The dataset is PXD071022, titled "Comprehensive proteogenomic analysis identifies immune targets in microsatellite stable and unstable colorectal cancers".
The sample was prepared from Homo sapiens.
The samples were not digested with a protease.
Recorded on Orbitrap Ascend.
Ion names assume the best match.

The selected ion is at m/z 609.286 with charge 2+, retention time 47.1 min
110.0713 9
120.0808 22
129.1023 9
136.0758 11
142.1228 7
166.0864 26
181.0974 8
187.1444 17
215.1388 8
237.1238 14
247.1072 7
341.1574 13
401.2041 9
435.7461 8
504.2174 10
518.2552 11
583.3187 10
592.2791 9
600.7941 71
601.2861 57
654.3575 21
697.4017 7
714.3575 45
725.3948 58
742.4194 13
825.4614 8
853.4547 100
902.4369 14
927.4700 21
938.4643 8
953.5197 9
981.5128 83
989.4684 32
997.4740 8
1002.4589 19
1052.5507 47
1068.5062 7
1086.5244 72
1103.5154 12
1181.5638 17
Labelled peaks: {"341.1574": "y3 +HNA", "902.4369": "y8", "989.4684": "y9 +S", "1086.5244": "y10 +P", "504.2174": "b5", "714.3575": "b7 +PL", "1068.5062": "y10-H2O", "110.0713": "imm H", "136.0758": "imm Y"}
Possible identities: {"MPSSTPLYHNA": "confident"}
Backbone bonds with an ion: 6 of 10; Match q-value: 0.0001; Source protein: B-cell CLL/lymphoma 9-like protein (BCL9L, Q86UU0); Species: Homo sapiens; Neutral mass: 1216.557 Da
Likely also present: ISRPEAAQQAF (2+, m/z 609.32): y1 166.0864, y2 237.1238, b5 583.3187, b6 654.3575, b7 725.3948, b8 853.4547, b9 981.5128, b10 1052.5507